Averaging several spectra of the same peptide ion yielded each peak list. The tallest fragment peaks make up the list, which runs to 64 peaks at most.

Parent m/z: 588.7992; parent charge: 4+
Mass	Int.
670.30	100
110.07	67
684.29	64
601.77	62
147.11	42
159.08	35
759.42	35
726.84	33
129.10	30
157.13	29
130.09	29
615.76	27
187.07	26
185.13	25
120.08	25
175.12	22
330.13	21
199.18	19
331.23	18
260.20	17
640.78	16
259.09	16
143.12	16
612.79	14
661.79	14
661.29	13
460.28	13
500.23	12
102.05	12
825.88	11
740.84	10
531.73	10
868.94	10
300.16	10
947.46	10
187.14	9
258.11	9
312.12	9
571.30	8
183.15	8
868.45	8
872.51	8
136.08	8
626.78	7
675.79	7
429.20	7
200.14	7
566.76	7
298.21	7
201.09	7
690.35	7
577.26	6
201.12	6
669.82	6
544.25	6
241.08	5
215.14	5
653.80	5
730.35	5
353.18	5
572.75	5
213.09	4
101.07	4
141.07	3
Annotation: immonium E at 102.05 | immonium H at 110.07 | immonium F at 120.08 | y1-H2O at 129.10 | y1-NH3 at 130.09 | y1 at 147.11 | y2 at 260.20 | internal GIE at 300.16 | internal EEA-H2O at 312.12 | internal EEA at 330.13 | y3 at 331.23 | internal GIEE at 429.20 | y4 at 460.28 | b10++ at 531.73 | y5-H2O at 571.30 | b12++ at 615.76 | b13-NH3++ at 675.79 | b13++ at 684.29 | b14++ at 740.84 | y7 at 759.42 | b16++ at 825.88 | y8 at 872.51
Suggested sequence: DAASFAPLHNPAHLIGIEEALK, carrying a potassium ion in place of a proton (+37.956 Da) at an undetermined site (probable, 90%)

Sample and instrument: Sample species: Escherichia coli. Fragmentation method: HCD.